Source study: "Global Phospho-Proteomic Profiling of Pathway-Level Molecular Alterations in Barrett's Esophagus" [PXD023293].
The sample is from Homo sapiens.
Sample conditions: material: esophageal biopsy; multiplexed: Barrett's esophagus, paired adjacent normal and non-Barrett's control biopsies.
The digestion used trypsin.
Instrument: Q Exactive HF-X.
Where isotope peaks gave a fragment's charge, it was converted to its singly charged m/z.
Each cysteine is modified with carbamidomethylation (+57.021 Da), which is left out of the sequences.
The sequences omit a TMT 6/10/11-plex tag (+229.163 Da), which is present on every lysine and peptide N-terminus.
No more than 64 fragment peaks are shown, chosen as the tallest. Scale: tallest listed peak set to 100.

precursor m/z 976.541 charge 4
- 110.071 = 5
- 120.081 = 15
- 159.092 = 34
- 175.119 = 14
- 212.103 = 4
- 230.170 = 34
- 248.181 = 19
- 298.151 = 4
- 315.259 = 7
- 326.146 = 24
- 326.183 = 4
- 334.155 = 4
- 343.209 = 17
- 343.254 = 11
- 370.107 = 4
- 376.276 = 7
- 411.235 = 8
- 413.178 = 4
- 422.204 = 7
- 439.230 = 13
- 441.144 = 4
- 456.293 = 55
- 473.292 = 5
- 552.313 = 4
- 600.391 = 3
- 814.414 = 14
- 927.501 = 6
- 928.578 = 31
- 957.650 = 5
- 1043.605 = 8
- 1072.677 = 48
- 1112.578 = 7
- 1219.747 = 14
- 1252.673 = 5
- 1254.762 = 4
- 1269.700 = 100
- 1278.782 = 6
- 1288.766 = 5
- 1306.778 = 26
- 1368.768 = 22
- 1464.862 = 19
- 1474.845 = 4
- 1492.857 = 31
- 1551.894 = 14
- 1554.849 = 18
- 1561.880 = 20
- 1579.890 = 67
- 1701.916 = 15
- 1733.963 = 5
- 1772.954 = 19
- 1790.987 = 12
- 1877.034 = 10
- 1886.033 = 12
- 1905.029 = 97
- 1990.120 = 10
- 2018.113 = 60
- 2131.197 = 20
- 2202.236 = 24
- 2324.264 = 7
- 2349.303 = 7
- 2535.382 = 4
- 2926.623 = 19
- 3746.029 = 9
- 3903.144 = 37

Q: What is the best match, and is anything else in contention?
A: ISGIKDFSWSPGGNIIAFWVPEDKDIPAR
Confidence: 0.99

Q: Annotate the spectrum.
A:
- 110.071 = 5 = ?
- 120.081 = 15 = immonium F
- 159.092 = 34 = immonium W
- 175.119 = 14 = y1
- 212.103 = 4 = PGG internal
- 230.170 = 34 = tag ion
- 248.181 = 19 = ?
- 298.151 = 4 = ?
- 315.259 = 7 = a1
- 326.146 = 24 = PGGN internal
- 326.183 = 4 = y3-NH3
- 334.155 = 4 = FW internal
- 343.209 = 17 = y3
- 343.254 = 11 = b1
- 370.107 = 4 = ?
- 376.276 = 7 = ?
- 411.235 = 8 = ?
- 413.178 = 4 = ?
- 422.204 = 7 = ?
- 439.230 = 13 = PGGNI internal
- 441.144 = 4 = ?
- 456.293 = 55 = y4
- 473.292 = 5 = KD internal
- 552.313 = 4 = PGGNII internal
- 600.391 = 3 = b4
- 814.414 = 14 = PEDKD internal
- 927.501 = 6 = PEDKDI internal
- 928.578 = 31 = y6
- 957.650 = 5 = b5
- 1043.605 = 8 = y7
- 1072.677 = 48 = b6
- 1112.578 = 7 = ?
- 1219.747 = 14 = b7
- 1252.673 = 5 = y9-NH3
- 1254.762 = 4 = ?
- 1269.700 = 100 = y9
- 1278.782 = 6 = a8
- 1288.766 = 5 = b8-H2O
- 1306.778 = 26 = b8
- 1368.768 = 22 = y10
- 1464.862 = 19 = a9
- 1474.845 = 4 = b9-H2O
- 1492.857 = 31 = b9
- 1551.894 = 14 = a10
- 1554.849 = 18 = y11
- 1561.880 = 20 = b10-H2O
- 1579.890 = 67 = b10
- 1701.916 = 15 = y12
- 1733.963 = 5 = b12
- 1772.954 = 19 = y13
- 1790.987 = 12 = b13
- 1877.034 = 10 = a14
- 1886.033 = 12 = y14
- 1905.029 = 97 = b14
- 1990.120 = 10 = a15
- 2018.113 = 60 = b15
- 2131.197 = 20 = b16
- 2202.236 = 24 = b17
- 2324.264 = 7 = y19
- 2349.303 = 7 = b18
- 2535.382 = 4 = b19
- 2926.623 = 19 = ?
- 3746.029 = 9 = ?
- 3903.144 = 37 = precursor

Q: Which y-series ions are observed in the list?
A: y1, y3, y4, y6, y7, y9, y10, y11, y12, y13, y14 and y19.

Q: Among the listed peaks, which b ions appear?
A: b1, b4, b5, b6, b7, b8, b9, b10, b12, b13, b14, b15, b16, b17, b18 and b19.